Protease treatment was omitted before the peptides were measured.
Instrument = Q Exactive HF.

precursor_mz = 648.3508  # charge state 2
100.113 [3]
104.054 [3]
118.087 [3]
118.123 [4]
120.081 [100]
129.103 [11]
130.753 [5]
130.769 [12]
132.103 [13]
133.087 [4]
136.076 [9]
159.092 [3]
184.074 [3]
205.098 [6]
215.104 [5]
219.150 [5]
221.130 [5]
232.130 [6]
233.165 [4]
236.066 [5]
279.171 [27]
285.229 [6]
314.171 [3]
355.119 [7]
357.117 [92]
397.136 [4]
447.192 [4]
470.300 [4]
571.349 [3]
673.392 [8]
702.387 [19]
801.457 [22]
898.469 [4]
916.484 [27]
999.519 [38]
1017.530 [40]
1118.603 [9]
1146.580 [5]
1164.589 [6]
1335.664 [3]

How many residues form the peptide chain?
11 residues long.

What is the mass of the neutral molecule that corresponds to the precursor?
1294.687 Da, obtained as 2 × (m/z − 1.00728).

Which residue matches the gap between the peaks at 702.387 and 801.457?
The two peaks differ by 99.070; this matches valine (V), residue mass 99.068.

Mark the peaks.
ion	m/z
imm M	104.05
imm F	120.08
y1+	132.10
int. VD	215.10
y2+	279.17
int. DTMV	447.19
b4+	470.30
b5+	571.35
b6+	702.39
b7+	801.46
b8-H2O+	898.47
b8+	916.48
b9-H2O+	999.52
b9+	1017.53
b10-H2O+	1146.58

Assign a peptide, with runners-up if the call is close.
KLLDTMVDTFL
Reliability: 0.99
Could also be: nothing close

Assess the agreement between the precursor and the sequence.
From the calculated m/z, 648.3494, an error of +2.1 ppm follows.

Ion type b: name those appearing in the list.
b4, b5, b6, b7, b8 and b9.